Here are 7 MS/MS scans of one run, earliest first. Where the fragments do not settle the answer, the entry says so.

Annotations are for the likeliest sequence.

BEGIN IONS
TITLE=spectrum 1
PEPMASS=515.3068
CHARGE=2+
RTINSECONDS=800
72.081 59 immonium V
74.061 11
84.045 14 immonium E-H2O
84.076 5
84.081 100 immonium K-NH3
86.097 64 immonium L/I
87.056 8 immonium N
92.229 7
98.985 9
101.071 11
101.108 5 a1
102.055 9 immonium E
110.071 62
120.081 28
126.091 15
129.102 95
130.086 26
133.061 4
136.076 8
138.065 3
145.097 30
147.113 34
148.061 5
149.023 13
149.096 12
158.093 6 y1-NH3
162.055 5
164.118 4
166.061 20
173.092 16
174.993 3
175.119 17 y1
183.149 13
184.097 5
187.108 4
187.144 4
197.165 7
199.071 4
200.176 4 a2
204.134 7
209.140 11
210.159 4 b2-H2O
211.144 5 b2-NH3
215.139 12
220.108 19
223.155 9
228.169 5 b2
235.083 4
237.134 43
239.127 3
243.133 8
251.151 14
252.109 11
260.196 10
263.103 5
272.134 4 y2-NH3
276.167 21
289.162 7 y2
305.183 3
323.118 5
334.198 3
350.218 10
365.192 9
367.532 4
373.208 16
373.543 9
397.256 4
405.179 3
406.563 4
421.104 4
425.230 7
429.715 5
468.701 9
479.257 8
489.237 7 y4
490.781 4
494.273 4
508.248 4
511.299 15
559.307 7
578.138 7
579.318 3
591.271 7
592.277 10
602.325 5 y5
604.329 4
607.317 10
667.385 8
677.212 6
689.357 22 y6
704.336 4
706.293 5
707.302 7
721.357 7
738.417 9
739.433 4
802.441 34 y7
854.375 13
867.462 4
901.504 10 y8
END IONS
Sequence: KVISLAENR 98%
Calculated mass: 1028.5978 Da
Cleavages seen: 7 of 8
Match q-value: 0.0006
Source protein: Larval serum protein 1 beta chain (Lsp1beta, P11996)
Taxon: Drosophila melanogaster
Specificity: one end was not made by the enzyme

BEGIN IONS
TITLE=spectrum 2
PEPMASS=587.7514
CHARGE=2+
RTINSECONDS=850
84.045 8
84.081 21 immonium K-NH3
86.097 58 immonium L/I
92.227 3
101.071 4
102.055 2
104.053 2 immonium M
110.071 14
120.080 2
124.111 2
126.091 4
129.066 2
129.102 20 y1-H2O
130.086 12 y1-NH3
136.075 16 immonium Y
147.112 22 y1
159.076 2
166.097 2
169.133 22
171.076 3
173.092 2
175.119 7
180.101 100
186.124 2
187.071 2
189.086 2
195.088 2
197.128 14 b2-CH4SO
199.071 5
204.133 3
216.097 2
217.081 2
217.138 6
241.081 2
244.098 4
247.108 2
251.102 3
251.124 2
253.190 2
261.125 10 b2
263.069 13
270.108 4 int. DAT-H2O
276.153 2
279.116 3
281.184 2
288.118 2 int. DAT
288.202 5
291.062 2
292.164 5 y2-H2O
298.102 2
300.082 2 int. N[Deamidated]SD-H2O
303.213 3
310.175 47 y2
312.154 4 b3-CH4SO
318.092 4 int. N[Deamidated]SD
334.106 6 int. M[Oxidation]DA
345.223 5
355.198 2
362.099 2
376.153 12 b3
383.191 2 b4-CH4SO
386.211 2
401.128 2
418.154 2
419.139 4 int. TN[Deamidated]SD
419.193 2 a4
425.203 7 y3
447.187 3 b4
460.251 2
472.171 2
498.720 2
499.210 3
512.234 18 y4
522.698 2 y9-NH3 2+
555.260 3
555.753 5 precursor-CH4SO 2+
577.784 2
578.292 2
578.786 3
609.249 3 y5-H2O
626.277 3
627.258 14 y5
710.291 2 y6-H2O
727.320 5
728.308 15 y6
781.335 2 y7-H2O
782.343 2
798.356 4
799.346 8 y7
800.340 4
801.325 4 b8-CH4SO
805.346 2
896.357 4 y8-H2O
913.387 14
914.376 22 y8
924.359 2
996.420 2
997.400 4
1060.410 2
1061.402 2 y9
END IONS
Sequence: LM[Oxidation]DATN[Deamidated]SDYK 98%
Calculated mass: 1173.4860 Da
Cleavages seen: 9 of 9
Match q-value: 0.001
Source protein: Larval serum protein 2 (Lsp2, Q24388)
Taxon: Drosophila melanogaster

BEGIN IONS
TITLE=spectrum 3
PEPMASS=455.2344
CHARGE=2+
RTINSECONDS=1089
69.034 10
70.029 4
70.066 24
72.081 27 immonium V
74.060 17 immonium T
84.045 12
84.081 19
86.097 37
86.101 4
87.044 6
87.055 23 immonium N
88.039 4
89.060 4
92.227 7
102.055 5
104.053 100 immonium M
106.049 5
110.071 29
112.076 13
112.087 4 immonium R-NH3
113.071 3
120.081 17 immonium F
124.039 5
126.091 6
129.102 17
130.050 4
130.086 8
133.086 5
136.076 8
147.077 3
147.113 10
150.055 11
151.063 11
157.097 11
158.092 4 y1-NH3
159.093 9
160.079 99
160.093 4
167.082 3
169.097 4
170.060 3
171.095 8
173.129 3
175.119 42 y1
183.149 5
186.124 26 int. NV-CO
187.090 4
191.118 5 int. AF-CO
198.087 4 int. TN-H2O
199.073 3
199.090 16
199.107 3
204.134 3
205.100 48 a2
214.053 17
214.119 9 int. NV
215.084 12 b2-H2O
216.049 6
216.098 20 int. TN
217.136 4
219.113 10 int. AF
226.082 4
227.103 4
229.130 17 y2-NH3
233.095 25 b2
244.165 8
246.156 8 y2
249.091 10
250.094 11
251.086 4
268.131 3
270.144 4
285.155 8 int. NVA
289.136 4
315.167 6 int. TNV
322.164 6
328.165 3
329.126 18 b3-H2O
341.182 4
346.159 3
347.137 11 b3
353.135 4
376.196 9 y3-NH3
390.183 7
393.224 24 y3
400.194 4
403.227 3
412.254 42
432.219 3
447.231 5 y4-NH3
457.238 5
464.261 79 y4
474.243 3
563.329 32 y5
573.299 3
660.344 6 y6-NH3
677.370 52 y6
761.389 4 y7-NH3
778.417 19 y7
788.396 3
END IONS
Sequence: MTNVAFAR 99%
Calculated mass: 908.4538 Da
Cleavages seen: 7 of 7
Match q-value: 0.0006
Source protein: Larval serum protein 1 alpha chain (Lsp1alpha, P11995)
Taxon: Drosophila melanogaster
Specificity: one end was not made by the enzyme

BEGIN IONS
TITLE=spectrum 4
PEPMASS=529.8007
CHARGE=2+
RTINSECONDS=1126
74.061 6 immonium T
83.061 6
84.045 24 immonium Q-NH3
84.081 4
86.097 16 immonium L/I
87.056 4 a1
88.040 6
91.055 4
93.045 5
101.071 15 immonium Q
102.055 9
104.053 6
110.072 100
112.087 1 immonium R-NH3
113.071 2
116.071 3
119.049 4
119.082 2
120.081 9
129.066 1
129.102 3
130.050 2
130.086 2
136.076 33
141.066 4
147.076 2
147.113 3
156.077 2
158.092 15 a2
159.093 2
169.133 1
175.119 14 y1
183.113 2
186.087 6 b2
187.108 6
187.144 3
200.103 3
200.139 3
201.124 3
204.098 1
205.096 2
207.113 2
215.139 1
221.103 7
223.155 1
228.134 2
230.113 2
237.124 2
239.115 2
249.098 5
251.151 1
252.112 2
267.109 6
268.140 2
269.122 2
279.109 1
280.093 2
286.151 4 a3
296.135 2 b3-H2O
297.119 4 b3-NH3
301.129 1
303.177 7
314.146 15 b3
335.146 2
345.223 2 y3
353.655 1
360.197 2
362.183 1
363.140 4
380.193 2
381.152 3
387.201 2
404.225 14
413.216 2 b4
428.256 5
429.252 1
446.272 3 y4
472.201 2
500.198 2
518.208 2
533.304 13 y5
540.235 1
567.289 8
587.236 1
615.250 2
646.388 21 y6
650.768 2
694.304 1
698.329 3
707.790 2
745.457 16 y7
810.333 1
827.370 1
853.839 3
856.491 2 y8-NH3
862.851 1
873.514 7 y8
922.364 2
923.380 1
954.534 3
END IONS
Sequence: NAQVLSTGLR 99%
Calculated mass: 1057.5880 Da
Cleavages seen: 7 of 9
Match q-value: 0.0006
Specificity: one end was not made by the enzyme

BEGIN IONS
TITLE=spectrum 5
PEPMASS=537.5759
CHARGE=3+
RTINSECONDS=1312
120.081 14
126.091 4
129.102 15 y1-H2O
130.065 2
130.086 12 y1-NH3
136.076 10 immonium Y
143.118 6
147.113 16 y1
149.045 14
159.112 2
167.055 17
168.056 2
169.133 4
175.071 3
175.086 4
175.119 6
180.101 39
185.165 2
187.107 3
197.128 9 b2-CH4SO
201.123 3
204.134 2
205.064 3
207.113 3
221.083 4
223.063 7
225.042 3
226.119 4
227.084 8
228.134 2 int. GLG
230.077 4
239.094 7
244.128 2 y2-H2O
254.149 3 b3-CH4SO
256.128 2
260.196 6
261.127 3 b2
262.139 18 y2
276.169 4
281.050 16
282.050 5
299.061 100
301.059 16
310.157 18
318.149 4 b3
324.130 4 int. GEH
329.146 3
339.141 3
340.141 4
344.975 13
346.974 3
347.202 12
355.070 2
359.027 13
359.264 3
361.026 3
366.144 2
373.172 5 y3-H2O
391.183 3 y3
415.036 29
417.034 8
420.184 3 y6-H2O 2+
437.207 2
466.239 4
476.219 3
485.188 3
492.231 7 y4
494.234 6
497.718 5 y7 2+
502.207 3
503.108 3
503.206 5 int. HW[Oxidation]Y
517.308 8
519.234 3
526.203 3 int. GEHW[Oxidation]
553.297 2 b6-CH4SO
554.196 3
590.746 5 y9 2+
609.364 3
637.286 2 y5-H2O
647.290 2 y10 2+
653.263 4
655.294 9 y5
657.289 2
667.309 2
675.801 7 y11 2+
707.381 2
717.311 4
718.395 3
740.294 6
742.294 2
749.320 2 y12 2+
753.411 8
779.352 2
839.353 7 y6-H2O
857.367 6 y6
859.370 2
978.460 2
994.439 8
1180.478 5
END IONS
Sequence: LM[Oxidation]GLGEHW[Oxidation]YTEDK 75%

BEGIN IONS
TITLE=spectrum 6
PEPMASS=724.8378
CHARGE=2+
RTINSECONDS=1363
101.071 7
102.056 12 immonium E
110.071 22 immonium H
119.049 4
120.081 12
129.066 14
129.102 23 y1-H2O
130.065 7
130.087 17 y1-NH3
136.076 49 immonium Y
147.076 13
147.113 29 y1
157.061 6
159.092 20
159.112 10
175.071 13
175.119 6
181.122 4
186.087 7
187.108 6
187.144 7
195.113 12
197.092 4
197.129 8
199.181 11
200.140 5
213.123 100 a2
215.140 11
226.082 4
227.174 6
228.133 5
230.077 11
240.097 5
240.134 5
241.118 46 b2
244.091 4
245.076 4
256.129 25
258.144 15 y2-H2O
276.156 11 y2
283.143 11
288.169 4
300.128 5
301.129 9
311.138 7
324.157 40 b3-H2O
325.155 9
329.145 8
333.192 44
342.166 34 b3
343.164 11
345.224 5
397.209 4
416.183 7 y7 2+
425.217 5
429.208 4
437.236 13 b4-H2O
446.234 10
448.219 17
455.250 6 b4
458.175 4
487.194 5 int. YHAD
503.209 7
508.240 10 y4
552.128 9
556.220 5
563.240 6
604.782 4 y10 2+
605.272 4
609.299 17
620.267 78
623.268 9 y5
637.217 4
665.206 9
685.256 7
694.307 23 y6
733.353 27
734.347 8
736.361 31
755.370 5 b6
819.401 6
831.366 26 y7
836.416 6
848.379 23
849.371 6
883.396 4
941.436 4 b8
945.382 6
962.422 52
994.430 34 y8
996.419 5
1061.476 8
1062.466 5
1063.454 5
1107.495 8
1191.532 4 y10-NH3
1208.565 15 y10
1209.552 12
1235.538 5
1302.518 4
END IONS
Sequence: [Delta:H(2)C(2)]-DVTIYHADTMEK 80%

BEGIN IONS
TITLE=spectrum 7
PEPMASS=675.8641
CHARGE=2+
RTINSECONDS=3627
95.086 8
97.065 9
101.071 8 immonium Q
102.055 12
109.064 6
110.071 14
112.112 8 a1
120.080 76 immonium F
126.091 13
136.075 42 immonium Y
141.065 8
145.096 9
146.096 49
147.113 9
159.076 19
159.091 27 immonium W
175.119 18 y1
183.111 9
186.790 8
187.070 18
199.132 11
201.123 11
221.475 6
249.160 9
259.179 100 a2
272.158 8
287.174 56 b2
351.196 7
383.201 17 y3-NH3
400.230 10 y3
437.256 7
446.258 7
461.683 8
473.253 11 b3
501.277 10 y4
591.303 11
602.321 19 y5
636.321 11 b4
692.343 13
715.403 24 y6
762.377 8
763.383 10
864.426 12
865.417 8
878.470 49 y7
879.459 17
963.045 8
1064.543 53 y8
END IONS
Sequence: [Delta:H(2)C(2)]-LFWYLTTPQR 80%

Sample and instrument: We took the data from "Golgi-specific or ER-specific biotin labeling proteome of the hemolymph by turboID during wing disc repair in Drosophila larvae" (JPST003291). Organism(s): Drosophila melanogaster. The study asks which fat body-derived humoral proteins, secreted through the Golgi, support wing imaginal disc repair in Drosophila larvae. Golgi-targeted (Mgat2-V5-TurboID), ER-targeted (BirA*G3-ER) or cytosolic (V5-TurboID) biotin ligases were expressed in the fat body. Biotinylated hemolymph proteins were profiled at 0 h and 6 h after genetic wing disc ablation, or without ablation, in three biological replicates. Sample conditions: material: larval hemolymph; genotype: fat body Mgat2-V5-TurboID (Golgi-targeted); treatment: wing disc ablation. The digest was prepared with trypsin. Acquired on Q Exactive with HCD.